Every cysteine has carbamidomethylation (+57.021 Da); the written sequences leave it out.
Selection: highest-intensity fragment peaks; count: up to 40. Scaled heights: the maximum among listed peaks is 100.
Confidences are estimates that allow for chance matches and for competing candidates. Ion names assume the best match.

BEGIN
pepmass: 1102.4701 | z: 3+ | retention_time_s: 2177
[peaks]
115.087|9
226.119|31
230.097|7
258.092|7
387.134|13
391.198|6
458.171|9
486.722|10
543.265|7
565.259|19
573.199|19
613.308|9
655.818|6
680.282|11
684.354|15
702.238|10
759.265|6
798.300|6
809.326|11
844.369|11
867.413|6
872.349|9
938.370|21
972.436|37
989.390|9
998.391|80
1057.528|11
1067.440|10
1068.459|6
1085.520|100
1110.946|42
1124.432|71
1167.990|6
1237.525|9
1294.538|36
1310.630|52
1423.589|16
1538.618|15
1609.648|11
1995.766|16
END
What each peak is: {"391.198": "y3 +SER", "565.259": "y5 +SS", "680.282": "y6 +D", "809.326": "y7 +E", "938.370": "y8 +E", "1124.432": "y10 +GE", "1237.525": "y11 +L", "1294.538": "y12 +G", "1423.589": "y13 +E", "1538.618": "y14 +D", "1609.648": "y15 +A", "1995.766": "y18 +PCE", "998.391": "y18++", "1110.946": "y20++ +PQ", "613.308": "b6", "684.354": "b7 +A", "844.369": "b8 +C", "972.436": "b9 +Q", "486.722": "b9++", "1085.520": "b10 +L", "543.265": "b10++", "1310.630": "b12 +PQ", "655.818": "b12++", "989.390": "y18-H2O++", "1057.528": "a10", "226.119": "int. PQ", "230.097": "int. PC-CO", "258.092": "int. PC", "387.134": "int. PCE", "458.171": "int. PCEA", "573.199": "int. PCEAD", "702.238": "int. PCEADE"}
ID: FAHSGLACQLPQPCEADEGLGEEEDSSSER
Confidence: 99%
Theoretical neutral mass: 3304.3885 Da; Precursor error: +0.0 ppm; Explained intensity: 93%; Protein match: Protein FAM193B (FAM193B, Q96PV7); Precursor neutral mass: 3304.388 Da; Order not shown by the fragments: F1-L6, P11-Q12, P13-E15, G21-E22, S28-R30

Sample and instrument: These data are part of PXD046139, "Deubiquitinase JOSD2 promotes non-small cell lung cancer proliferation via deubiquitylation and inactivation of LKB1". Taxonomy: Homo sapiens. The study asks how the deubiquitinase JOSD2 promotes non-small cell lung cancer growth, and it identifies LKB1 as a substrate whose kinase activity JOSD2 suppresses. Sample conditions: material: cell lysate affinity pull-down. Proteins were cut into peptides with trypsin. MS instrument: Q Exactive Plus | fragmentation: HCD.